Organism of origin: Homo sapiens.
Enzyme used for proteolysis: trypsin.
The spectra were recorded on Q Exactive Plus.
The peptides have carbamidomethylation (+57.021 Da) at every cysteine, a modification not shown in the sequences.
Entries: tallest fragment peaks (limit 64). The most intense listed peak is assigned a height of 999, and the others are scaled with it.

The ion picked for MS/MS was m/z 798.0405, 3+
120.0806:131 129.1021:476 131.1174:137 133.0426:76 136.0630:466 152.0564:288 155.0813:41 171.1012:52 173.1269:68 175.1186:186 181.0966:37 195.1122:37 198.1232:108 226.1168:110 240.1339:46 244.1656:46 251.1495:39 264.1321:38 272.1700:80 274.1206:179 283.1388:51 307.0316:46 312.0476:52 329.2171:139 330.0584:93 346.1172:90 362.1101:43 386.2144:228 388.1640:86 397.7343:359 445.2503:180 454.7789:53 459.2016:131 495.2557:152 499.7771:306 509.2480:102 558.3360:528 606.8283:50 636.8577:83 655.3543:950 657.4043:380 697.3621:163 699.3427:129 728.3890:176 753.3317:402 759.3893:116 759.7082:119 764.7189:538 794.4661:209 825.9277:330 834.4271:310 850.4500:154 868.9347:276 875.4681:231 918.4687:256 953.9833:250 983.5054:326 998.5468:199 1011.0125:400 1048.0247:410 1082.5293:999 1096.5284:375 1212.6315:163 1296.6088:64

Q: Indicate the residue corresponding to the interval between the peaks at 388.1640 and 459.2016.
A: The peaks are 71.0376 apart, matching alanine (A) with residue mass 71.0371.

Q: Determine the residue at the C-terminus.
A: That is arginine (R).

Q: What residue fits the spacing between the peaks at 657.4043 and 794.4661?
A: Gap of 137.0618 observed, consistent with residue mass 137.0589 for histidine (H).

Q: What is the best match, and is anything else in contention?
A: ICNAVS(ph)PDKDVDGFHVINVGR 99%

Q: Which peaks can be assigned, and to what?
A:
175.1186 → y1
445.2503 → y4
558.3360 → y5
657.4043 → y6
794.4661 → y7
397.7343 → y7^2
998.5468 → y9
499.7771 → y9^2
1212.6315 → y11
606.8283 → y11^2
728.3890 → y13^2
834.4271 → y15^2
274.1206 → b2
388.1640 → b3
459.2016 → b4
868.9347 → y16-H3PO4^2
918.4687 → y17-H3PO4^2
953.9833 → y18-H3PO4^2
1011.0125 → y19-H3PO4^2
346.1172 → CNA internal
120.0806 → Imm-F
133.0426 → Imm-C(cam)

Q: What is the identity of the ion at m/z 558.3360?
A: m/z 558.3360 is assigned as y5, that is, the last 5 residues (INVGR), charge 1+.